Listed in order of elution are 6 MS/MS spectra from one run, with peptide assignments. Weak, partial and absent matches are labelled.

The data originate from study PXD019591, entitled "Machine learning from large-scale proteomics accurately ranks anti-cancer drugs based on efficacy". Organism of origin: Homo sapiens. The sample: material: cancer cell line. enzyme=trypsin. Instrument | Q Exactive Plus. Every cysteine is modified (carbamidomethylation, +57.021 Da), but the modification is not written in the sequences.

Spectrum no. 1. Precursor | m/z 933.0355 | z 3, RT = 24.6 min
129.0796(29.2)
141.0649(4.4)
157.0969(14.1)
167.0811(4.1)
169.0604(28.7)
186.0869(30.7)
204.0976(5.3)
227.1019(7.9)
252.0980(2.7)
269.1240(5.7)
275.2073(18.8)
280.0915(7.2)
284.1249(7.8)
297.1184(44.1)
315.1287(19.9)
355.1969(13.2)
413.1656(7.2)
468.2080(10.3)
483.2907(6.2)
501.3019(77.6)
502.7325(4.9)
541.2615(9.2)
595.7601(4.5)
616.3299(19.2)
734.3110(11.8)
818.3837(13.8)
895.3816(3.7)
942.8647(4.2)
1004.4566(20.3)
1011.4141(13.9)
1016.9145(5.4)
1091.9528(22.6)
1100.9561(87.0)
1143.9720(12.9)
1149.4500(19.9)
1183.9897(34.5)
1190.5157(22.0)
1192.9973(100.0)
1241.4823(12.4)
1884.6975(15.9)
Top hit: EGQPSPADEKGNDS(ph)DGEGESDDPEKK
Estimated probability: 90%
Modifications: phosphorylation on S14
Monoisotopic mass: 2796.0883 Da
Mass error: -1.3 ppm
Share of listed intensity explained: 71%
Source protein: Vacuolar protein sorting-associated protein 4B (VPS4B, O75351)
Protein's organism: Homo sapiens
Marked peaks:
275.2073 y2
501.3019 y4
616.3299 y5
818.3837 y7
1004.4566 y9
502.7325 y9++
1190.5157 y11
595.7601 y11++
315.1287 b3
483.2907 y4-H2O
1016.9145 y19-H3PO4++
1100.9561 y21-H3PO4++
1192.9973 y23-H3PO4++
169.0604 b2-H2O
297.1184 b3-H2O
186.0869 int. GQ
227.1019 int. PE
284.1249 int. PAD
355.1969 int. PEK
413.1656 int. PADE
468.2080 int. PSPAD
541.2615 int. PADEK

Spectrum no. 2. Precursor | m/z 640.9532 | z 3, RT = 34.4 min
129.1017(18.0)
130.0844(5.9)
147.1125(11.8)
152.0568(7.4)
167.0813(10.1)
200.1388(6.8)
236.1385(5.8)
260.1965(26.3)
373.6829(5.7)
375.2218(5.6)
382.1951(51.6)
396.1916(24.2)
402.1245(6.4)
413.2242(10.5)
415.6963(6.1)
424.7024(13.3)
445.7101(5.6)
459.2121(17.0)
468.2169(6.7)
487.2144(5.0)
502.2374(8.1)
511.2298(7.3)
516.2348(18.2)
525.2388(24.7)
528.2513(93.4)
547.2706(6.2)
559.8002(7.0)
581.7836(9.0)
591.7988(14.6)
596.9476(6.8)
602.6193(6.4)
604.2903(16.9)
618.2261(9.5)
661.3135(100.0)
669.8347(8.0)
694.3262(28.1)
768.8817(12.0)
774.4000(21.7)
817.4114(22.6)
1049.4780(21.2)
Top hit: RQQDPS(ph)PGSNLGGGDDLK
Estimated probability: 98%
Modifications: phosphorylation on S6
Monoisotopic mass: 1919.8374 Da
Mass error: +0.2 ppm
Share of listed intensity explained: 62%
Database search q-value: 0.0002
Source protein: Isoform 2 of Core-binding factor subunit beta (CBFB, Q13951-2)
Protein's organism: Homo sapiens
Marked peaks:
147.1125 y1
260.1965 y2
375.2218 y3
547.2706 y5
604.2903 y6
661.3135 y7
774.4000 y8
413.2242 b3
528.2513 b4
129.1017 y1-H2O
130.0844 y1-NH3
511.2298 b4-NH3
694.3262 b6-H3PO4
424.7024 b8-H3PO4++
468.2169 b9-H3PO4++
1049.4780 b10-H3PO4
525.2388 b10-H3PO4++
581.7836 b11-H3PO4++

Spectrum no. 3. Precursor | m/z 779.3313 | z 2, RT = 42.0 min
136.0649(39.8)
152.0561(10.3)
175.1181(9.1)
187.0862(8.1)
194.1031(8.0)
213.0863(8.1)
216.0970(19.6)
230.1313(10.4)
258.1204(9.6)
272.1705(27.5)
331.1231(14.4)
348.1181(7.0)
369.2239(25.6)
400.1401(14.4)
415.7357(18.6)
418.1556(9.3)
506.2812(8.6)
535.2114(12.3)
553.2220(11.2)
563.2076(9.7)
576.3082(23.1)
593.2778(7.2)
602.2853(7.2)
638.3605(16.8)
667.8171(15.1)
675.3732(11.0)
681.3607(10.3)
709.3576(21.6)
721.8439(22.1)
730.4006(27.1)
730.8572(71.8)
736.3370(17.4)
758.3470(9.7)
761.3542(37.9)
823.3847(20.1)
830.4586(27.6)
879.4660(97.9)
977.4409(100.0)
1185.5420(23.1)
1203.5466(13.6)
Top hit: SQDSYPGSPSLS(ph)PR
Estimated probability: 85%
Alternative assignments: SQDSYPGSPS(ph)LSPR [15%]
The doubt is over which residue is modified.
Modifications: phosphorylation on S12
Monoisotopic mass: 1556.6508 Da
Mass error: -1.8 ppm
Share of listed intensity explained: 39%
Source protein: Ran-binding protein 10 (RANBP10, Q6VN20)
Protein's organism: Homo sapiens
Marked peaks for the leading candidate:
175.1181 y1
272.1705 y2
736.3370 y6
977.4409 y9
216.0970 b2
331.1231 b3
418.1556 b4
638.3605 y6-H3PO4
879.4660 y9-H3PO4
400.1401 b4-H2O
563.2076 b5-H2O

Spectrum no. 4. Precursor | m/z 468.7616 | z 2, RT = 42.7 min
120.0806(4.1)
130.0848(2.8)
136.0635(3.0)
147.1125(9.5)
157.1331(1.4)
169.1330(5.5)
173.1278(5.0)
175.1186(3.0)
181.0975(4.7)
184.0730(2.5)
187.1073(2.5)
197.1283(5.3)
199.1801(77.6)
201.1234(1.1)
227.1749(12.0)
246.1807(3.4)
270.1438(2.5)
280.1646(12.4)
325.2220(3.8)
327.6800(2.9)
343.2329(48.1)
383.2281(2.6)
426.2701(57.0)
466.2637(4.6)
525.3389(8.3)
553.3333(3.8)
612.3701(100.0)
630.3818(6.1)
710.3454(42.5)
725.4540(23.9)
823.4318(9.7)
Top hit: IISVT(ph)PVK
Estimated probability: 98%
Modifications: phosphorylation on T5
Monoisotopic mass: 935.5093 Da
Mass error: -0.7 ppm
Share of listed intensity explained: 89%
Source protein: Sister chromatid cohesion protein PDS5 homolog A (PDS5A, Q29RF7)
Protein's organism: Homo sapiens
Marked peaks:
147.1125 y1
246.1807 y2
343.2329 y3
710.3454 y6
823.4318 y7
227.1749 b2
130.0848 y1-NH3
325.2220 y3-H2O
426.2701 y4-H3PO4
525.3389 y5-H3PO4
612.3701 y6-H3PO4
725.4540 y7-H3PO4
199.1801 a2
169.1330 int. PV-CO
173.1278 int. IS-CO
187.1073 int. SV
197.1283 int. PV
201.1234 int. IS

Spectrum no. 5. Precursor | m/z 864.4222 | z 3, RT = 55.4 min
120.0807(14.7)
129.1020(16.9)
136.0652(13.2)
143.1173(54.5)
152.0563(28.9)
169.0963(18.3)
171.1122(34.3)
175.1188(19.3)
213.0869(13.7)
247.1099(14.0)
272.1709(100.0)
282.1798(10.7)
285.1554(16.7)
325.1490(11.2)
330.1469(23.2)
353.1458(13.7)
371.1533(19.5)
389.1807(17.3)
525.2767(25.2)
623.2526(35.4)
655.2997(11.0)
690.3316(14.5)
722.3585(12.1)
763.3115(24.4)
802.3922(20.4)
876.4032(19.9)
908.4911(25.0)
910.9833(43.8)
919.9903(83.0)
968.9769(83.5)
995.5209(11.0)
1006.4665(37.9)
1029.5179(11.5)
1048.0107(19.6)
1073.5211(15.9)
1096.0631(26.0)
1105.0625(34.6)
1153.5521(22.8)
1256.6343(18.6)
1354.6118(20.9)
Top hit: GLNPDGTPALSTLGGFSPASKPSS(ph)PR
Estimated probability: 80%
Alternative assignments: GLNPDGTPALSTLGGFSPASKPS(ph)SPR [5%]
The doubt is over which residue is modified.
Source protein: Cyclin-L1 (CCNL1, Q9UK58)
Protein's organism: Homo sapiens
Marked peaks for the leading candidate:
175.1188 y1
272.1709 y2
623.2526 y5
1006.4665 y9
1354.6118 y13
968.9769 y19++
1048.0107 y21++
171.1122 b2
285.1554 b3
655.2997 b7
525.2767 y5-H3PO4
908.4911 y9-H3PO4
995.5209 y10-H3PO4
1256.6343 y13-H3PO4
919.9903 y19-H3PO4++
1105.0625 y23-H3PO4++
143.1173 a2
169.0963 int. PA
213.0869 int. PD
282.1798 int. PAL
371.1533 int. PDGT
389.1807 int. GFSP
120.0807 imm(F)

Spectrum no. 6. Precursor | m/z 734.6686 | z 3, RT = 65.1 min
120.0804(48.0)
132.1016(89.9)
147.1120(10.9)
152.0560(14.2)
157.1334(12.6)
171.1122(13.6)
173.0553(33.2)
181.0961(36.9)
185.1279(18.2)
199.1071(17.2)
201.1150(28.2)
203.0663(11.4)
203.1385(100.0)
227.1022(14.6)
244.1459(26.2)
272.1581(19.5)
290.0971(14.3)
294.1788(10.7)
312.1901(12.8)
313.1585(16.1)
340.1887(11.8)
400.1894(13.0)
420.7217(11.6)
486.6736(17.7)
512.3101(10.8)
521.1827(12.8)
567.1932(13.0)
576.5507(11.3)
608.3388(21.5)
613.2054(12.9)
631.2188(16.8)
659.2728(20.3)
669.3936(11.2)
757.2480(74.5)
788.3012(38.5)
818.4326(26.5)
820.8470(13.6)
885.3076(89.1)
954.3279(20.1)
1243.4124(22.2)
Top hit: RSS(ph)SSGDQSSDSLNSPTLLAL
Estimated probability: 40%
Alternative assignments: RS(ph)SSSGDQSSDSLNSPTLLAL [35%]; RSSS(ph)SGDQSSDSLNSPTLLAL [10%]
The doubt is over which residue is modified.
Source protein: Fos-related antigen 2 (FOSL2, P15408)
Protein's organism: Homo sapiens
Marked peaks for the leading candidate:
132.1016 y1
203.1385 y2
757.2480 b7
885.3076 b8
486.6736 b9++
631.2188 b12++
788.3012 b15++
185.1279 y2-H2O
313.1585 b3-H3PO4
400.1894 b4-H3PO4
567.1932 b5-H2O
659.2728 b7-H3PO4
954.3279 b9-H2O
521.1827 b10-H2O++
1243.4124 b12-H2O
171.1122 int. PT-CO
173.0553 int. GD
181.0961 int. PT-H2O
199.1071 int. PT
203.0663 int. SD
290.0971 int. SSD
294.1788 int. PTL-H2O
312.1901 int. PTL